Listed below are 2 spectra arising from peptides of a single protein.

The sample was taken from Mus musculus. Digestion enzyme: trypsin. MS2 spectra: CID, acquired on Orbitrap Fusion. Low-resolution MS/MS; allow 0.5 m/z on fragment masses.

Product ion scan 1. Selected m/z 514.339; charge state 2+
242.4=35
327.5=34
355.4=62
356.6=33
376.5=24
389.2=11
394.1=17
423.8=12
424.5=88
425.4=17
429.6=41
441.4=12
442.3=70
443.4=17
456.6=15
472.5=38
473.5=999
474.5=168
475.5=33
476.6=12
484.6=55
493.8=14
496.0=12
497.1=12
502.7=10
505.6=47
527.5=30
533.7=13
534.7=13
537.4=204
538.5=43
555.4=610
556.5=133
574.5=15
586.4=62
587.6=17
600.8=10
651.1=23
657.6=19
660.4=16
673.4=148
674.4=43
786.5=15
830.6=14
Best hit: AVAISLPK(tmt) [very high, 99%]
Peak identities: 376.5 -> y1 | 473.5 -> y2 | 586.4 -> y3 | 673.4 -> y4 | 429.6 -> y6++ | 242.4 -> b3 | 355.4 -> b4 | 442.3 -> b5 | 555.4 -> b6 | 424.5 -> b5-H2O | 537.4 -> b6-H2O | 527.5 -> a6 | 505.6 -> precursor-H2O++ | 425.4 -> b5-H2O iso1 | 443.4 -> b5 iso1 | 474.5 -> y2 iso1 | 538.5 -> b6-H2O iso1 | 556.5 -> b6 iso1 | 587.6 -> y3 iso1 | 674.4 -> y4 iso1

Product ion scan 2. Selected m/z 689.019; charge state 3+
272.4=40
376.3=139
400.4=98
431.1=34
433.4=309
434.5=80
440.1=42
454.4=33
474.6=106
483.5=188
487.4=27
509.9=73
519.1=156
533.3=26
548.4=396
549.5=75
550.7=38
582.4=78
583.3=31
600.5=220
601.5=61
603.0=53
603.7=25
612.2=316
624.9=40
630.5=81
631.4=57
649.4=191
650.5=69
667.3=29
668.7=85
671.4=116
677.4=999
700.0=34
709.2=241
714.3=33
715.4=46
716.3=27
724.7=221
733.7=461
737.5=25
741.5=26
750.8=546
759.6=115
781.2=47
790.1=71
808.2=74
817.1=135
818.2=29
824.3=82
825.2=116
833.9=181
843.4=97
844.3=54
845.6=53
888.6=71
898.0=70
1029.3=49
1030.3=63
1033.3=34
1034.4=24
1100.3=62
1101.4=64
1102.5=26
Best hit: SALQSINEWASQTTDGK(tmt) [very high, 99%]
Peak identities: 376.3 -> y1 | 433.4 -> y2 | 548.4 -> y3 | 649.4 -> y4 | 483.5 -> y7++ | 519.1 -> y8++ | 612.2 -> y9++ | 733.7 -> y11++ | 790.1 -> y12++ | 833.9 -> y13++ | 272.4 -> b3 | 400.4 -> b4 | 487.4 -> b5 | 600.5 -> b6 | 709.2 -> b13++ | 759.6 -> b14++ | 817.1 -> b15++ | 845.6 -> b16++ | 434.5 -> y2 iso1 | 549.5 -> y3 iso1 | 601.5 -> b6 iso1 | 650.5 -> y4 iso1

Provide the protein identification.
Serpin H1 (Serpinh1, P19324).

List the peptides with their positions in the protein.
SALQSINEWASQTTDGK (167-183), AVAISLPK (300-307).

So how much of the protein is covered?
Together they cover 25 out of 417 residues (6%).